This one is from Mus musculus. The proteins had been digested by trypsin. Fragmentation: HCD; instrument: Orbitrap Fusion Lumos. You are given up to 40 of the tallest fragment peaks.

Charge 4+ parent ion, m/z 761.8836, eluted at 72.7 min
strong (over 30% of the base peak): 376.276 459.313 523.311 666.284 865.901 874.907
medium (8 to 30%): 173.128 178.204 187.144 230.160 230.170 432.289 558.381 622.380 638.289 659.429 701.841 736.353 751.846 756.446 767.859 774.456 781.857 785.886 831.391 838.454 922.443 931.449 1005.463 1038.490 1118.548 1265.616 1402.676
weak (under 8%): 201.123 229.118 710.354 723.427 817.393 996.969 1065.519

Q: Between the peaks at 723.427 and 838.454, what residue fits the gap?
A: For a gap of 115.027, the match is aspartate (D), with residue mass 115.027.

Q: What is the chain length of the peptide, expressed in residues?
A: It has 24 residues.

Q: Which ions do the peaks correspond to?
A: 459.313 (y2-64) | 523.311 (y2) | 376.276 (y1) | 865.901 (b15-18^2+) | 874.907 (b15^2+) | 666.284 (b6) | 1265.616 (b11) | 781.857 (b13^2+) | 922.443 (b16-18^2+) | 558.381 (y3-64) | 1005.463 (b9) | 831.391 (b14^2+) | 1118.548 (b10) | 230.170 (intact tag) | 622.380 (y3) | 774.456 (y5-64) | 701.841 (b12^2+) | 638.289 (a6) | 659.429 (y4-64) | 1038.490 (b18-18^2+) | 736.353 (b19^3+) | 931.449 (b16^2+) | 1402.676 (b12) | 838.454 (y5) | 723.427 (y4) | 201.123 (a2) | 229.118 (b2) | 996.969 (b17^2+)

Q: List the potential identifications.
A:
1. LDGQDHPLEIFHC[Carbamidomethyl]VSLMTLDTVM[Oxidation]K[TMT6plex] (prob. 0.99)

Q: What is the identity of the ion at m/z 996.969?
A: m/z 996.969 is identified as b17^2+, representing the first 17 residues (LDGQDHPLEIFHCVSLM), charge 2+.

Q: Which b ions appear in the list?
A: b2, b6, b9, b10, b11, b12, b13, b14, b15, b16, b17 and b19.

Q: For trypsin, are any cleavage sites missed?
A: None were missed.